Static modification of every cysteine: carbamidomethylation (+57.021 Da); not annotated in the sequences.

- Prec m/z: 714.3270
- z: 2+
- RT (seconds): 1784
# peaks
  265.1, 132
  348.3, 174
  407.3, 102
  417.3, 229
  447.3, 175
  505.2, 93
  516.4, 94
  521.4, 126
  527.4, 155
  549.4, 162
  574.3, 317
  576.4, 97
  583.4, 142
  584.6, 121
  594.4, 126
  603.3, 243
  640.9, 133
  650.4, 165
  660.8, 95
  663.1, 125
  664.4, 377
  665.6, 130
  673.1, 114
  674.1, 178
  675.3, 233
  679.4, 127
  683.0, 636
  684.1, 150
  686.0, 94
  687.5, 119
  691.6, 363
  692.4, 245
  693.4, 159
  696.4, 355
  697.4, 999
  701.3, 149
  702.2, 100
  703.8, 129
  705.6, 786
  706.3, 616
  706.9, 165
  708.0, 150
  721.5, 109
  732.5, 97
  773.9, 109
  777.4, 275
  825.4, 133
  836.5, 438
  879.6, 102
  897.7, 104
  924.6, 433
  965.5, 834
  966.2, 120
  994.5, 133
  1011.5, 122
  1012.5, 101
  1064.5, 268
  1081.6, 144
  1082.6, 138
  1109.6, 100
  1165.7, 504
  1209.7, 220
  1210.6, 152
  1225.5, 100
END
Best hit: AM[Oxidation]QSDFESVLER
Confidence: 0.99
Molecular formula: C59H94N16O23S; Monoisotopic mass: 1426.6398 Da; Precursor mass error: -0.3 ppm; Cleavages seen: 7 of 11; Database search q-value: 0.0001; Precursor neutral mass: 1426.639 Da
Annotation: 417.3 y3 or b4-NH3, 516.4 y4, 521.4 a5, 549.4 b5, 603.3 y5, 696.4 b6, 705.6 precursor-H2O²⁺, 706.3 precursor-NH3²⁺, 732.5 y6, 825.4 b7, 879.6 y7, 994.5 y8 or b9-NH3, 1011.5 b9, 1081.6 y9, 1209.7 y10, 1210.6 y10 M+1

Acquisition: The sample originates from Eubacterium limosum. Proteolytic enzyme: trypsin. Data acquired on Orbitrap Fusion. Fragment masses are of low resolution, good to about 0.5 m/z.